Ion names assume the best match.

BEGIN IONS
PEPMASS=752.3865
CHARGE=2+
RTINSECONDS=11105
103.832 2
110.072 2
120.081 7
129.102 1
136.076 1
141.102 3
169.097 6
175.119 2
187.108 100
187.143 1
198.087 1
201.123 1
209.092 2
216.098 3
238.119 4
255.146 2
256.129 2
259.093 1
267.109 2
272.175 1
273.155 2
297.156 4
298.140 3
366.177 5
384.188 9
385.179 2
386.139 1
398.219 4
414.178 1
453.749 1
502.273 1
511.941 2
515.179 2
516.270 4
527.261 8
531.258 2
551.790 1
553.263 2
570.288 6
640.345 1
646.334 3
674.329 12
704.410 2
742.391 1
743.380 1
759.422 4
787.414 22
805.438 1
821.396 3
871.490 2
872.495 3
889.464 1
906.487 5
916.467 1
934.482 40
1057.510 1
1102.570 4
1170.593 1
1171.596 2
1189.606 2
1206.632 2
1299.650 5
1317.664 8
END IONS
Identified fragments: 187.108 y2+, 570.288 y6+, 398.219 b3+, 527.261 b4+, 674.329 b5+, 787.414 b6+, 934.482 b7+, 516.270 b8++, 1102.570 b9+, 551.790 b9++, 1189.606 b10+, 1317.664 b11+, 169.097 y2-H2O+, 297.156 y3-H2O+, 298.140 y3-NH3+, 384.188 y4-H2O+, 553.263 y6-NH3+, 916.467 b7-H2O+, 1171.596 b10-H2O+, 1299.650 b11-H2O+, 646.334 a5+, 759.422 a6+, 906.487 a7+, 743.380 precursor-H2O++, 198.087 int. SQ-H2O, 216.098 int. SQ, 238.119 int. PAS-H2O, 256.129 int. PAS, 267.109 int. HE, 414.178 int. HEF, 110.072 immonium H, 120.081 immonium F
Shortlist: {"FLHEFLFPASQPA": 0.99}
Calculated mass: 1502.7558 Da; Error: +1.8 ppm; Matched intensity: 83%

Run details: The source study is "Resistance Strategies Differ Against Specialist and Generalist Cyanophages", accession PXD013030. The sample: organism: Synechococcus; treatment: cyanophage infection. Digested with trypsin. Tandem mass spectra were obtained on Q Exactive by means of HCD fragmentation.